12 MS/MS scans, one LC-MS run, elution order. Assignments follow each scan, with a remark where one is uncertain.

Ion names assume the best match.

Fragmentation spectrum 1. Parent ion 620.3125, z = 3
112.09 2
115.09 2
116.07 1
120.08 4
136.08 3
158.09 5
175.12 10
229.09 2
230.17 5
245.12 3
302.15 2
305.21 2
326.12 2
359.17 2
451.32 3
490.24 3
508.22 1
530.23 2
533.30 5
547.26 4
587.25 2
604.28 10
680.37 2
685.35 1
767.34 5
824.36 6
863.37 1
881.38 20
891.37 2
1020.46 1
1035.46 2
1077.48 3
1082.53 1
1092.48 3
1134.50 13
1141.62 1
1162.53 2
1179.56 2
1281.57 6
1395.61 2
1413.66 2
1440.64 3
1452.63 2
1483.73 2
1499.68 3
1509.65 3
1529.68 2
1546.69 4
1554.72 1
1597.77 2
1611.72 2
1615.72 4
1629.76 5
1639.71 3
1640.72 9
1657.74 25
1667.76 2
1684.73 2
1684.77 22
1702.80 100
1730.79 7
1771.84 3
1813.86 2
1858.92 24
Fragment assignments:
y1 +R: 175.12
y6: 490.24
y7 +G: 547.26
y8 +G: 604.28
y9 +Y: 767.34
y10 +G: 824.36
y11 +G: 881.38
y14 +GGR(me2): 1179.56
b3 +(tmtpro)-GGN: 533.30
b4 +F: 680.37
b12 2+: 685.35
b14 +GG: 1483.73
b16 +GG: 1597.77
y1-NH3: 158.09
y2-NH3: 245.12
y3-NH3: 302.15
y4-NH3: 359.17
y7-NH3: 530.23
y8-NH3: 587.25
y11-H2O: 863.37
y14-NH3: 1162.53
prec: 1858.92
GGGG internal: 229.09
Imm-R-NH3: 112.09
Imm-F: 120.08
Imm-Y: 136.08
cleaved tag: 305.21
Peptide matches:
#1 (tmtpro)-GGNFGGR(me2)GGYGGGGGGSR	70%

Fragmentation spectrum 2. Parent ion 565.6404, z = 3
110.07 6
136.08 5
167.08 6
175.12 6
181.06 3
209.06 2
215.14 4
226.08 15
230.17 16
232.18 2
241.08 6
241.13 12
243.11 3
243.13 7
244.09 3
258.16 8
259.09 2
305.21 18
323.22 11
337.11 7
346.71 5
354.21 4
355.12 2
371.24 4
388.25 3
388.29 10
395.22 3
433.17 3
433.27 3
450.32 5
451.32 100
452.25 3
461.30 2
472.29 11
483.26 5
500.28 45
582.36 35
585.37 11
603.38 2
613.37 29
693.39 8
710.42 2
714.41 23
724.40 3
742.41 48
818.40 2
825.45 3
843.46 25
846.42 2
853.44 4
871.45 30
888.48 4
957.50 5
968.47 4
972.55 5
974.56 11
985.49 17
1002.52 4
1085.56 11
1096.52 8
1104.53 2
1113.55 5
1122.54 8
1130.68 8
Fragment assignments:
y1 +K(tmtpro): 451.32
y2 +M: 582.36
y3 +Q: 710.42
b2 +TR: 258.16
b3 +L: 371.24
b4 +E: 500.28
b5 +L: 613.37
b6 +E: 742.41
b7 +E: 871.45
b8 +N: 985.49
b9 +Q: 1113.55
y3-NH3: 693.39
b2-NH3: 241.13
b3-NH3: 354.21
b4-NH3: 483.26
b6-H2O: 724.40
b7-H2O: 853.44
b8-NH3: 968.47
b9-NH3: 1096.52
a4: 472.29
a5: 585.37
a6: 714.41
a7: 843.46
a8: 957.50
a9: 1085.56
LE-CO internal: 215.14
EN-H2O internal: 226.08
EE-H2O internal: 241.08
NQ internal: 243.11
LE internal: 243.13
EN internal: 244.09
EE internal: 259.09
cleaved tag: 305.21
Peptide matches:
#1 TRLELEENQMK(tmtpro)	99%

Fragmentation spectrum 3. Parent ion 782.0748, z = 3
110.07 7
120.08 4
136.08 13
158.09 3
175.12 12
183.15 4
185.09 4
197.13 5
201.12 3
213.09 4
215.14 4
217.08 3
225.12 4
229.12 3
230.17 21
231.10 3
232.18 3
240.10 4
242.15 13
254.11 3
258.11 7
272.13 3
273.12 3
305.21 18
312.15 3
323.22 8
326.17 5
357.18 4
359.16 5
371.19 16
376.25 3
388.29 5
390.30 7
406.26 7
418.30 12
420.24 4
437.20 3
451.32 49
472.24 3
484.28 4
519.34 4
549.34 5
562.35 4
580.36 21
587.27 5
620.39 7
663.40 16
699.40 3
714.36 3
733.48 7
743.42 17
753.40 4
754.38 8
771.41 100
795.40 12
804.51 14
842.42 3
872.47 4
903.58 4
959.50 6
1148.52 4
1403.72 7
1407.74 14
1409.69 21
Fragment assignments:
y1 +K(tmtpro): 451.32
y2 +E: 580.36
y3 +Y: 743.42
y4 +E: 872.47
y5 +S: 959.50
b2 +IQ: 242.15
b3 +E: 371.19
b4 +I: 484.28
b6 +TE: 714.36
b7 +Q: 842.42
y2-H2O: 562.35
b2-NH3: 225.12
QLD internal: 357.18
TEQ internal: 359.16
QEIT internal: 472.24
Imm-Y: 136.08
cleaved tag: 305.21
Peptide matches:
#1 IQEITEQLDITTSEYEK(tmtpro)	99%

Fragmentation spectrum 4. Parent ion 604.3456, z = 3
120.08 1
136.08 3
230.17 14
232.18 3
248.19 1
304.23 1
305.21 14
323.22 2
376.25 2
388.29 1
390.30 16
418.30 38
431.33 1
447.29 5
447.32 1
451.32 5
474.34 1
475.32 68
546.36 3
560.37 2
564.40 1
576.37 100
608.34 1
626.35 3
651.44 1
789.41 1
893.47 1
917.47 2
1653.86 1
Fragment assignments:
y1 +K(tmtpro): 451.32
y2 +L: 564.40
y3 +S: 651.44
y5 2+ +LE: 447.29
b3 +(tmtpro)-SFS: 626.35
b4 +Y: 789.41
b5 +Q: 917.47
b3-H2O: 608.34
Imm-F: 120.08
Imm-Y: 136.08
cleaved tag: 305.21
Peptide matches:
#1 (tmtpro)-SFSYQLESLK(tmtpro) picked at isotope +1	90%

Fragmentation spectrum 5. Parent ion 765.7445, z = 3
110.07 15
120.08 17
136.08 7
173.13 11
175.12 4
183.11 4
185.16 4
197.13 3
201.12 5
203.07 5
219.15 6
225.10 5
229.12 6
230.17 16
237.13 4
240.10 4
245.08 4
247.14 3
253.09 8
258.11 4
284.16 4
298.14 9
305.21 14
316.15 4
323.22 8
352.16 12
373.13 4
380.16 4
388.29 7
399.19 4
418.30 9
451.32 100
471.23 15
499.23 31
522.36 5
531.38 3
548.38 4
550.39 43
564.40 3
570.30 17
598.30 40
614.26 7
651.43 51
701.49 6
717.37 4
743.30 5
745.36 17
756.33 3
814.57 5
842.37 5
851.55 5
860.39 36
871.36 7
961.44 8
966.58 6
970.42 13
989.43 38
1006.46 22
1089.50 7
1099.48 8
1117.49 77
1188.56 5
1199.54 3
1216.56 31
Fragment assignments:
y1 +K(tmtpro): 451.32
y2 +V: 550.39
y3 +T: 651.43
y5 +SL: 851.55
y6 +D: 966.58
b2 +FV: 247.14
b4 +DH: 499.23
b5 +V: 598.30
b6 +F: 745.36
b7 +D: 860.39
b8 +E: 989.43
b9 +Q: 1117.49
b10 +V: 1216.56
b9-H2O: 1099.48
b10-NH3: 1199.54
a2: 219.15
a4: 471.23
a5: 570.30
a6: 717.37
a8: 961.44
a9: 1089.50
a10: 1188.56
SL-CO internal: 173.13
SL-H2O internal: 183.11
SL internal: 201.12
DS internal: 203.07
DH-CO internal: 225.10
ID internal: 229.12
HV internal: 237.13
EQ-H2O internal: 240.10
DE internal: 245.08
DH internal: 253.09
EQ internal: 258.11
IDS-H2O internal: 298.14
IDS internal: 316.15
VDH internal: 352.16
DEQ internal: 373.13
Imm-H: 110.07
Imm-F: 120.08
cleaved tag: 305.21
Peptide matches:
#1 FVDHVFDEQVIDSLTVK(tmtpro)	99%

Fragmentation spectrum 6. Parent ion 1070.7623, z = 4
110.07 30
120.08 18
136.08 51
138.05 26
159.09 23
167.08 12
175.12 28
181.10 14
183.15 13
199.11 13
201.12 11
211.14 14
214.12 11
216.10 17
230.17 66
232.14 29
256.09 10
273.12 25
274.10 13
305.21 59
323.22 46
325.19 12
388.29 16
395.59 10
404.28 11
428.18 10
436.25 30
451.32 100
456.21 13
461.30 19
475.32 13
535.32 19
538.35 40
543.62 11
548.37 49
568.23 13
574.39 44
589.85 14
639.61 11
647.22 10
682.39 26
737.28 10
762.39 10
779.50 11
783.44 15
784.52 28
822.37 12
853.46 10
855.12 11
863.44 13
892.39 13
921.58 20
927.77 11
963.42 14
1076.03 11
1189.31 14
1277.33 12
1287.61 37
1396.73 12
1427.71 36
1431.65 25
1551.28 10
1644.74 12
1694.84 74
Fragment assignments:
y1 +R: 175.12
y2 +G: 232.14
y8: 892.39
y9 +A: 963.42
y13: 1287.61
y15 +GS: 1431.65
y17 2+ +PN(deam): 822.37
b2 +(tmtpro)-GL: 475.32
b3 +V: 574.39
b5 +PL: 784.52
b6 +H: 921.58
b6 2+: 461.30
b8 2+ +WA: 589.85
b11 2+ +DDD: 762.39
b13 +GN: 1694.84
y5-NH3 2+: 273.12
PLN internal: 325.19
PTEQ internal: 456.21
Imm-H: 110.07
Imm-Y: 136.08
Imm-W: 159.09
cleaved tag: 305.21
Peptide matches:
#1 (tmtpro)-GLVPLHWADDDGNPTEQYPLNPN(deam)GSPGGIAGIC(cam)SQDGR	85%

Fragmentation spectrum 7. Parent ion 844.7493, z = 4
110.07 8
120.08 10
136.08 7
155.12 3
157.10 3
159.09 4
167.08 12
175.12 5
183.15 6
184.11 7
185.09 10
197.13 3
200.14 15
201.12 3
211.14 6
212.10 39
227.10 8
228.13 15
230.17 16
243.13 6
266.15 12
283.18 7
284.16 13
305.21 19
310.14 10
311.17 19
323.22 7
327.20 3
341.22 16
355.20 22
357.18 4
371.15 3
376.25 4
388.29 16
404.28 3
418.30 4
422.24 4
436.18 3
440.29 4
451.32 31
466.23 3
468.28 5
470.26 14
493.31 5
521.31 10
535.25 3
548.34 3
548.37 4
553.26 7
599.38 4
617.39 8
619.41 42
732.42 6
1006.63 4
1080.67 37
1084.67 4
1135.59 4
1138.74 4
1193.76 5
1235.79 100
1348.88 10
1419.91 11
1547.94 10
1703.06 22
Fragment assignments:
y1 +K(tmtpro): 451.32
y3 +PA: 619.41
y5 +SK(tmtpro): 1138.74
y6 +P: 1235.79
y7 +L: 1348.88
y8 +A: 1419.91
y11 +PSV: 1703.06
b2 +NL: 228.13
b3 +L: 341.22
b4 +E: 470.26
b11-H2O: 1135.59
a2: 200.14
VPS-H2O internal: 266.15
VPS internal: 284.16
PNV internal: 311.17
ISGP internal: 355.20
SGPE internal: 371.15
PLPN internal: 422.24
PSVAL internal: 468.28
PLPNV internal: 521.31
PSK(tmtpro)-H2O internal: 599.38
PSK(tmtpro) internal: 617.39
cleaved tag: 305.21
Peptide matches:
#1 NLLEISGPETVPLPNVPSVALPSK(tmtpro)PAK(tmtpro)	90%

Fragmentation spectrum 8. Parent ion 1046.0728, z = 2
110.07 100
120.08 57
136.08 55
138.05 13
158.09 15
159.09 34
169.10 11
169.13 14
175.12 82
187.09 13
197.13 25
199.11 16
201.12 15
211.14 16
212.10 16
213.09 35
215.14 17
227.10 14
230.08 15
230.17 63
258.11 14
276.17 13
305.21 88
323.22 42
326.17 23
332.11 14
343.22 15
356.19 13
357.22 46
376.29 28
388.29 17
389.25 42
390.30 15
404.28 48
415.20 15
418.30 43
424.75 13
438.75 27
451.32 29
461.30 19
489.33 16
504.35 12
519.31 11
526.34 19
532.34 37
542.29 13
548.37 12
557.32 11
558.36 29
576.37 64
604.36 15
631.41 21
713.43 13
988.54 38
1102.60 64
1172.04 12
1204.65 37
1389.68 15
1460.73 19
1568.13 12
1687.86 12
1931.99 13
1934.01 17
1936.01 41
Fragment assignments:
y1 +R: 175.12
y2 +T: 276.17
y3 +I: 389.25
y8: 1102.60
b1 +(tmtpro)-V: 404.28
b2 +G: 461.30
b3 +A: 532.34
b4 +V: 631.41
b8: 988.54
y1-NH3: 158.09
a1: 376.29
a3: 504.35
DWI internal: 415.20
Imm-W: 159.09
cleaved tag: 305.21
Peptide matches:
#1 (tmtpro)-VGAVAGNDWIIWDITR picked at isotope +1	99%

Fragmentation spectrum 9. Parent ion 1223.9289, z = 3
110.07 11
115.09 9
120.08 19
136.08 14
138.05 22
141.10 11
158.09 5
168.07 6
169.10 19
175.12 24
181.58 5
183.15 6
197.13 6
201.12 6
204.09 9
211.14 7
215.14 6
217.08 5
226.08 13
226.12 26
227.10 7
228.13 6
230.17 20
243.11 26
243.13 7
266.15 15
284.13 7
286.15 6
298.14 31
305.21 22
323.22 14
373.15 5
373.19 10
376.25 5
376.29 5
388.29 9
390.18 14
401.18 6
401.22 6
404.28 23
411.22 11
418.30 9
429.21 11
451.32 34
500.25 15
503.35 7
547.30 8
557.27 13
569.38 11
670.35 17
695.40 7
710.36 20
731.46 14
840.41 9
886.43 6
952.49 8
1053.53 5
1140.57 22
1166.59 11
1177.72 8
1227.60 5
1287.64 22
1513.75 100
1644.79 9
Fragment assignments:
y1 +R: 175.12
y4 +MIQ: 547.30
y5 +Y: 710.36
y7 +IE: 952.49
y8 +T: 1053.53
y9 +S: 1140.57
y10 +F: 1287.64
b2 +NQ: 243.11
b3 +F: 390.18
y1-NH3: 158.09
y2-NH3: 286.15
b2-NH3: 226.08
b3-NH3: 373.15
PPA internal: 266.15
PAE internal: 298.14
QFP internal: 373.19
PAEL internal: 411.22
PPAY internal: 429.21
PPAYA internal: 500.25
PPAYAG internal: 557.27
Imm-F: 120.08
Imm-Y: 136.08
Peptide matches:
#1 NQFPPAYAGISEVNQPAELMPQFSTIEYMIQR	90%

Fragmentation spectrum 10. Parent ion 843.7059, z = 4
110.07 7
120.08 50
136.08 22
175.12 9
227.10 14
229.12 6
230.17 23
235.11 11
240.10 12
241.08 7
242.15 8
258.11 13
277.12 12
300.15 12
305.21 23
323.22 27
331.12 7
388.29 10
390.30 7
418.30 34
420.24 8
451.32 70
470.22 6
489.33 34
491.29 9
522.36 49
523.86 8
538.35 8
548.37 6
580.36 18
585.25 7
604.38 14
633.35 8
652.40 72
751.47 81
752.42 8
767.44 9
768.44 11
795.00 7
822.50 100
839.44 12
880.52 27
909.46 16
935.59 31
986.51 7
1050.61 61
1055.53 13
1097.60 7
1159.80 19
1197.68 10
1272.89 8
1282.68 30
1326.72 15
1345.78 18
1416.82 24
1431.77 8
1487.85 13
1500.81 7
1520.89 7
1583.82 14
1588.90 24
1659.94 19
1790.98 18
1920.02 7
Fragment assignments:
y1 +K(tmtpro): 451.32
y2 +A: 522.36
b1 +(tmtpro)-W: 491.29
b2 +L: 604.38
b3 +Y: 767.44
b4 +L: 880.52
Imm-Y: 136.08
cleaved tag: 305.21
b3 M+1: 768.44
Peptide matches:
#1 (tmtpro)-WLYLSENALSSLQPGSLDDVENLAK(tmtpro) picked at isotope +1	80%
#2 (tmtpro)-WLYLSEN(deam)ALSSLQPGSLDDVENLAK(tmtpro)	10%
The 1 Da shift has two readings: isotope or deamidation.

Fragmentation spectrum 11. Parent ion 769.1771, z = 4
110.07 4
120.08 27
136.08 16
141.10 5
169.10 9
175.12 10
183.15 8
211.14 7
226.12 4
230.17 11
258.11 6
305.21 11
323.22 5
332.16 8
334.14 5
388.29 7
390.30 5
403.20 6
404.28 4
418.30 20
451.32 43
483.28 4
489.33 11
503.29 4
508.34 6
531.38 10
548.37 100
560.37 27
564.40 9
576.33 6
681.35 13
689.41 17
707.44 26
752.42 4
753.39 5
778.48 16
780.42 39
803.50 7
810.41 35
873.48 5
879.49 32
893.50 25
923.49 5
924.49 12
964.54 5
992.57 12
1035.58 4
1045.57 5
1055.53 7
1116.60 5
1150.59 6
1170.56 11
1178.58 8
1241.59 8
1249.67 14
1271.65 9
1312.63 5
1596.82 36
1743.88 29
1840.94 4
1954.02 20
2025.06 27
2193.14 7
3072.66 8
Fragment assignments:
y1 +K(tmtpro): 451.32
y2 +P: 548.37
b1 +(tmtpro)-I: 418.30
b2 +A: 489.33
b3 +A: 560.37
b4 +F: 707.44
b5 +A: 778.48
b6 +D: 893.50
b7 +A: 964.54
b8 +A: 1035.58
b10 +VD(na): 1271.65
b13 +PID: 1596.82
b14 +F: 1743.88
b15 +P: 1840.94
b16 +L: 1954.02
b17 +A: 2025.06
b19 +PA: 2193.14
a1: 390.30
AP-CO internal: 141.10
AP internal: 169.10
PI-CO internal: 183.15
PI internal: 211.14
ADA internal: 258.11
PAY internal: 332.16
FAD internal: 334.14
APAY internal: 403.20
Imm-F: 120.08
Imm-Y: 136.08
cleaved tag: 305.21
Peptide matches:
#1 (tmtpro)-IAAFADAAVDPIDFPLAPAYAVPK(tmtpro), carrying a sodium ion in place of a proton (+21.982 Da) at an undetermined site	90%

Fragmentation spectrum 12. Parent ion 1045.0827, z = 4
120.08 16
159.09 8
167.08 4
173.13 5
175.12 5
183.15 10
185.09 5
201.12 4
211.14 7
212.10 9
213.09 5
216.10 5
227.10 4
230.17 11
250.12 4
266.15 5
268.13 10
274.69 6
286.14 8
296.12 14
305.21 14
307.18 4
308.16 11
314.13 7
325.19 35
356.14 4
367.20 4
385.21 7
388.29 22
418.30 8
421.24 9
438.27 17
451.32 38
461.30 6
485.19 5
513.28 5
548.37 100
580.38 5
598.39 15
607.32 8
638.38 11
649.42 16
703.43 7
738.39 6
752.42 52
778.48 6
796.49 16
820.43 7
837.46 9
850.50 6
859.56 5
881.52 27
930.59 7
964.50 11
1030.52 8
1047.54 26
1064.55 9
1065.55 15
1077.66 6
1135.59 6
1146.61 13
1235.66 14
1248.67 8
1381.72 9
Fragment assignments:
y1 +K(tmtpro): 451.32
y2 +P: 548.37
y2 2+: 274.69
y3 +T: 649.42
y4 +F: 796.49
b2 +NP: 212.10
b3 +I: 325.19
b4 +L: 438.27
b6 +WN: 738.39
b7 +V: 837.46
y4-H2O: 778.48
b3-H2O: 307.18
b3-NH3: 308.16
b4-NH3: 421.24
b5-NH3: 607.32
b7-NH3: 820.43
PS-H2O internal: 167.08
TV-CO internal: 173.13
PI-CO internal: 183.15
PS internal: 185.09
TV internal: 201.12
PI internal: 211.14
SQ internal: 216.10
PE internal: 227.10
VAD internal: 286.14
PEE internal: 356.14
VADV internal: 385.21
PEEE internal: 485.19
LWNV internal: 513.28
K(tmtpro)F internal: 580.38
Imm-F: 120.08
Imm-W: 159.09
cleaved tag: 305.21
Peptide matches:
#1 NPILWNVADVVIK(tmtpro)FPEEEAPSTVLSQSLFTPK(tmtpro)	90%

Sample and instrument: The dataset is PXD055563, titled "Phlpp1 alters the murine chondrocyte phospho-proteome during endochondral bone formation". Organism: Mus musculus. Experimental condition: material: chondrocytes; extract: total protein (unenriched); fraction: 12. Proteins were cut into peptides with trypsin. What were the spectra measured on? Orbitrap Fusion Lumos.